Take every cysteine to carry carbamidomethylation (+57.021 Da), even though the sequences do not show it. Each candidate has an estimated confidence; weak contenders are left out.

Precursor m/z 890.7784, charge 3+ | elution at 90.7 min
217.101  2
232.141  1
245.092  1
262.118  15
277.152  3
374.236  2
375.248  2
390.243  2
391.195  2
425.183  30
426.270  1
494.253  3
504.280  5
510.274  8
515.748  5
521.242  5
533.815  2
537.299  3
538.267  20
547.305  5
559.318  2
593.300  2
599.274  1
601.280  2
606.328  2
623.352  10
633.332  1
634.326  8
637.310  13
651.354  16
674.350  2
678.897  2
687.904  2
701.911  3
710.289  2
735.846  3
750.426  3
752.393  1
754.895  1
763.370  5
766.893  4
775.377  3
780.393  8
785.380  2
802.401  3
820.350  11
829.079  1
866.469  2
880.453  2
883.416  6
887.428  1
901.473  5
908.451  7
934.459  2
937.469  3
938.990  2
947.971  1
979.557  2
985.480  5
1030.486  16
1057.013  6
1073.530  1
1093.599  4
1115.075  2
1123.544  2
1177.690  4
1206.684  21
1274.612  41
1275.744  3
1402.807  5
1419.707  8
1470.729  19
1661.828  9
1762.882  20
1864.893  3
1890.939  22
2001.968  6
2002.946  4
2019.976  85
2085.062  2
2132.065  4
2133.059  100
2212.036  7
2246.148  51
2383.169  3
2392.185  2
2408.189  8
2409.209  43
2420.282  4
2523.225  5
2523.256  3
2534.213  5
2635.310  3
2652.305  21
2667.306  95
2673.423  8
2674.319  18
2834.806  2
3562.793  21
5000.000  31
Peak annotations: [(374.236, "y3 +LNK"), (559.318, "y5 +GQ"), (674.350, "y6 +D"), (802.401, "y7 +Q"), (901.473, "y8 +V"), (593.300, "y10^2 +HF"), (1419.707, "y12 +FS"), (766.893, "y13^2 +I"), (1661.828, "y14 +E"), (1762.882, "y15 +T"), (1890.939, "y16 +Q"), (2019.976, "y17 +E"), (2133.059, "y18 +L"), (2246.148, "y19 +L"), (2409.209, "y20 +Y"), (2523.256, "y21 +N"), (262.118, "b2 +FN"), (425.183, "b3 +Y"), (538.267, "b4 +L"), (651.354, "b5 +L"), (780.393, "b6 +E"), (908.451, "b7 +Q"), (785.380, "y7-NH3"), (937.469, "y16-NH3^2"), (2001.968, "y17-H2O"), (2002.946, "y17-NH3"), (1115.075, "y19-NH3^2"), (245.092, "b2-NH3"), (521.242, "b4-NH3"), (633.332, "b5-H2O"), (634.326, "b5-NH3"), (763.370, "b6-NH3"), (2392.185, "b20-H2O"), (510.274, "a4"), (623.352, "a5"), (752.393, "a6"), (880.453, "a7"), (277.152, "YL internal"), (391.195, "NYL internal"), (504.280, "NYLL internal")]
Top hit: FNYLLEQTEIFSHFVQDGQLNK (99%)
Modifications: none
Formula: C123H180N30O37
Error: +0.3 ppm
Explained intensity: 54%
Bonds covered: 16 of 21
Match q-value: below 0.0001
Observed mass: 2669.313 Da
Order taken from the database: F11-S12, H13-F14, G18-Q19, L20-K22

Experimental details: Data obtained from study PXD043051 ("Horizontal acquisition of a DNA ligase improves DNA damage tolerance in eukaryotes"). The origin of the sample is Adineta vaga. Sample conditions: material: whole animal soluble protein extract. The proteins underwent trypsin digestion. Mass spectrometer: timsTOF Pro.